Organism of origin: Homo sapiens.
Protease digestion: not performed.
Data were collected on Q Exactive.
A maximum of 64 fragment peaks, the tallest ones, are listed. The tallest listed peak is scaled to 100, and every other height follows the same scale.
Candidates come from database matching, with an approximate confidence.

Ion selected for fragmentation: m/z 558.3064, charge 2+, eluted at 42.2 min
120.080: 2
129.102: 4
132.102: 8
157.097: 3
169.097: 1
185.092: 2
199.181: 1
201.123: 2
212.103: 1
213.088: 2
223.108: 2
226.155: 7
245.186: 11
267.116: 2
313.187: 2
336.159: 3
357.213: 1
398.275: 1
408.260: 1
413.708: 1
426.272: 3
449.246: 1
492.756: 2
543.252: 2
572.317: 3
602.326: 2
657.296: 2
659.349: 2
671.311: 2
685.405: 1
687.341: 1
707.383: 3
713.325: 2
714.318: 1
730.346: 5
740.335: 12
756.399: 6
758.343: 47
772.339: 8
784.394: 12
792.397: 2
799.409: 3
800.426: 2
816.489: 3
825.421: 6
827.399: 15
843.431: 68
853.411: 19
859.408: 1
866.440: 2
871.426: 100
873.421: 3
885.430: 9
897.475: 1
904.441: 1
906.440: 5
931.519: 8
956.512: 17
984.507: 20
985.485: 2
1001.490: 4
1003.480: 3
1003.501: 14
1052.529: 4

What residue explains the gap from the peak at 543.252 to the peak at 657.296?
Delta = 114.044; match: asparagine (N) (residue mass 114.043).

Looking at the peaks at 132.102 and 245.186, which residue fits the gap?
The observed gap, 113.084, agrees with the residue mass of leucine or isoleucine (L/I), 113.084.

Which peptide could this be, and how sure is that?
SPDSRNTLIL (99%)

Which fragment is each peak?
y_1 at 132.102 | a_2 at 157.097 | b_2 at 185.092 | PD internal at 213.088 | y_2 at 245.186 | b_9(2+) at 492.756 | b_5 at 543.252 | b_6 at 657.296 | PDSRNT internal at 671.311 | a_7 at 730.346 | b_7-H2O at 740.335 | b_7 at 758.343 | y_7 at 816.489 | a_8 at 843.431 | b_8-H2O at 853.411 | b_8 at 871.426 | y_8 at 931.519 | a_9 at 956.512 | b_9 at 984.507